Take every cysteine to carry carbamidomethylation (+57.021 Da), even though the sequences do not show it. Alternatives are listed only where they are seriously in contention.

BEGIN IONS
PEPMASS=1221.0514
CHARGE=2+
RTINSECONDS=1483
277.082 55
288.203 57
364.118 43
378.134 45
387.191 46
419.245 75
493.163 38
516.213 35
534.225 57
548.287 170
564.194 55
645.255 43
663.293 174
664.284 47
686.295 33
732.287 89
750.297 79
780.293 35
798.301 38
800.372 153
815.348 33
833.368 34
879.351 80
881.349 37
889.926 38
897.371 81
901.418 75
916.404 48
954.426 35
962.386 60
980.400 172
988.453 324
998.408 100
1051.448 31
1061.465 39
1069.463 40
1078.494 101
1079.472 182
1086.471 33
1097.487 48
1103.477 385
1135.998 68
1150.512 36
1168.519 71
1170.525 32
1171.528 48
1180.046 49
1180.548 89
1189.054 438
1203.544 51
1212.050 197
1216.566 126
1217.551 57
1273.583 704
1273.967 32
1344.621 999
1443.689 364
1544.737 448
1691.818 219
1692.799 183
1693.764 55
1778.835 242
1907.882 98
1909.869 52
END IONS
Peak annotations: 288.203 [y2 +LR], 419.245 [y3 +M], 548.287 [y4 +E], 800.372 [y6 +HD], 901.418 [y7 +T], 988.453 [y8 +S], 1103.477 [y9 +D], 1216.566 [y10 +I], 1273.583 [y11 +G], 1344.621 [y12 +A], 1443.689 [y13 +V], 1544.737 [y14 +T], 1691.818 [y15 +F], 1778.835 [y16 +S], 889.926 [y16(2+)], 1907.882 [y17 +E], 1078.494 [y19(2+) +TM[Oxidation]], 1135.998 [y20(2+) +D], 1171.528 [y21(2+) +A], 387.191 [b4], 534.225 [b5 +M[Oxidation]], 750.297 [b7 +ES], 897.371 [b8 +F], 998.408 [b9 +T], 1097.487 [b10 +V], 1168.519 [b11 +A], 516.213 [b5-18], 645.255 [b6-18], 686.295 [b7-64], 732.287 [b7-18], 833.368 [b8-64], 879.351 [b8-18], 980.400 [b9-18], 1079.472 [b10-18], 1150.512 [b11-18], 1189.054 [prec-64(2+)], 1212.050 [prec-18(2+)], 364.118 [int. DTM[Oxidation]], 378.134 [int. TM[Oxidation]E], 493.163 [int. DTM[Oxidation]E]
Top candidate: VADTM[Oxidation]ESFTVAGIDSTHDEMLR
Probability: 99%
Modifications: oxidation on M5
Mass error: -0.2 ppm
Explained intensity: 83%
Residues the ladder does not order: H17-D18, L21-R22

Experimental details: Organism of origin: Myxococcus xanthus. Experimental condition: material: cells; treatment: biotin 100 µM and cephalexin 35 µg/ml; time: 4 h; medium: 1% CTT liquid medium; extract: streptavidin enrichment of biotinylated proteins, on-bead tryptic digest. The peptides result from digestion with trypsin. Precursors were fragmented using HCD; instrument: Orbitrap Exploris 480.